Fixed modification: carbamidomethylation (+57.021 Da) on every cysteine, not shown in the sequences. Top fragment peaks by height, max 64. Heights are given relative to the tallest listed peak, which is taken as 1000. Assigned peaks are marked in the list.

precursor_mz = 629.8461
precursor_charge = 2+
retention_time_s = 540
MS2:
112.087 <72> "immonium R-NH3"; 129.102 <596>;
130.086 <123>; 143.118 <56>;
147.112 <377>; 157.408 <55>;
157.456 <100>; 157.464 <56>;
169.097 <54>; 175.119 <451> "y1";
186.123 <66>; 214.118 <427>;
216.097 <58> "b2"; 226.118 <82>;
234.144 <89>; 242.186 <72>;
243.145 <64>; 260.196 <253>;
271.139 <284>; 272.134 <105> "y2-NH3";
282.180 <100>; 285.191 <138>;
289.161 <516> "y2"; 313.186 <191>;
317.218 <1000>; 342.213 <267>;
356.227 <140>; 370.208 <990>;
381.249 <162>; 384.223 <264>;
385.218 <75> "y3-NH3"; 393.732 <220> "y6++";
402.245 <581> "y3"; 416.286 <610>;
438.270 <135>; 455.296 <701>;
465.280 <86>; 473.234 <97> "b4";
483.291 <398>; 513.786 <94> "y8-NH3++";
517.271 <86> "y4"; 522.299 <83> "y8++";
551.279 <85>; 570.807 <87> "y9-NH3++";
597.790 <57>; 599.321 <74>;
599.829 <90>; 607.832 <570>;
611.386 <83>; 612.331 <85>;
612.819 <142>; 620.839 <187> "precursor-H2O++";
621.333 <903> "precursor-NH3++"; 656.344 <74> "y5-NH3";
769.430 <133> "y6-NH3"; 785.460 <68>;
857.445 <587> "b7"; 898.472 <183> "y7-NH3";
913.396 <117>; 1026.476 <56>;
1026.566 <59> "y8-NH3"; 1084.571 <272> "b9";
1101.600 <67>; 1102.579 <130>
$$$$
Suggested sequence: TNKEIRDINR (0.99)
PTMs: none | Share of listed intensity explained: 34% | Protein's organism: Homo sapiens | Observed mass: 1257.678 Da

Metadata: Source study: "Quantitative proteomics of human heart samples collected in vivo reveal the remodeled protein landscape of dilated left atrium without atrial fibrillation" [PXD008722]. Material from Homo sapiens was analysed. Enzyme: trypsin. MS2 spectra: HCD, acquired on Q Exactive.